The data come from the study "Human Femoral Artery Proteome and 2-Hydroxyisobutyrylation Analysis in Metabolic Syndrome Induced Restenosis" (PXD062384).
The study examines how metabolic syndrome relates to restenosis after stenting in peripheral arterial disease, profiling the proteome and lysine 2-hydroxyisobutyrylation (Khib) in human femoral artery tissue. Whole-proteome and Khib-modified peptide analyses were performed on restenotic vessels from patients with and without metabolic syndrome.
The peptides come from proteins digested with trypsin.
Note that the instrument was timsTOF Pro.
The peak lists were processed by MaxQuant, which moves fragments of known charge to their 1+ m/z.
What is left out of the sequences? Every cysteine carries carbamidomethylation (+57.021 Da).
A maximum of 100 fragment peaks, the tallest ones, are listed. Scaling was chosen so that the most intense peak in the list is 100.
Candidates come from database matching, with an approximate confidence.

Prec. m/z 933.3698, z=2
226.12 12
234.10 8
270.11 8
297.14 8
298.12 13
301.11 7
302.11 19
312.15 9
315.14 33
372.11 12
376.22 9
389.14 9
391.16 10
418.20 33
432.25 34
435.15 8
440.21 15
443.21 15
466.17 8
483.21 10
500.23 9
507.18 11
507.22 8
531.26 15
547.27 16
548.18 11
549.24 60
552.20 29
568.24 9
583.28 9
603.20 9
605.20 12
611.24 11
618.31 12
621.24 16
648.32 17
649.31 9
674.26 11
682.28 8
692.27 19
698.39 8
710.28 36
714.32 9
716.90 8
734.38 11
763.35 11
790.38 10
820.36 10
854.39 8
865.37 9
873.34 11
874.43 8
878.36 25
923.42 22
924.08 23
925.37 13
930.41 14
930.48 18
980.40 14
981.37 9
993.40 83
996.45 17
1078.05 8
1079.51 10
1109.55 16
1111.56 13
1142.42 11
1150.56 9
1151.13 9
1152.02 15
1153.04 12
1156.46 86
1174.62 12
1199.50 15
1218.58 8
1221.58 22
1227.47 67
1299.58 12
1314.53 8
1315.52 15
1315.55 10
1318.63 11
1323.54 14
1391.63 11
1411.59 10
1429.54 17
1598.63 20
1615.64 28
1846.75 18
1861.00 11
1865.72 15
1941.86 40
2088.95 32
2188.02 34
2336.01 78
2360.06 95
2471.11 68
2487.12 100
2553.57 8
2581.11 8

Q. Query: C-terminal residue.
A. R, arginine.

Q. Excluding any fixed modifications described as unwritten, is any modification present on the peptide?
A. None to report.

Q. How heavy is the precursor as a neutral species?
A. Take the m/z, subtract 1.00728, multiply what remains by 2, and you get 1864.725 Da.

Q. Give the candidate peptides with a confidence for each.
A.
#1 SYWDSAYDDDVMENR: confident, 99%

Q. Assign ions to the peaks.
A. 418.20 is y3; 549.24 is y4; 552.20 is b4; 621.24 is b5-H2O; 648.32 is y5; 692.27 is b6-H2O; 710.28 is b6; 763.35 is y6; 873.34 is b7; 878.36 is y7; 993.40 is y8; 1156.46 is y9; 1227.47 is y10; 1314.53 is y11; 1429.54 is y12; 1598.63 is y13-NH3; 1615.64 is y13; 1865.72 is p

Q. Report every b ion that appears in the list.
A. b4, b6 and b7.

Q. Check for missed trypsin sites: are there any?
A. It has none.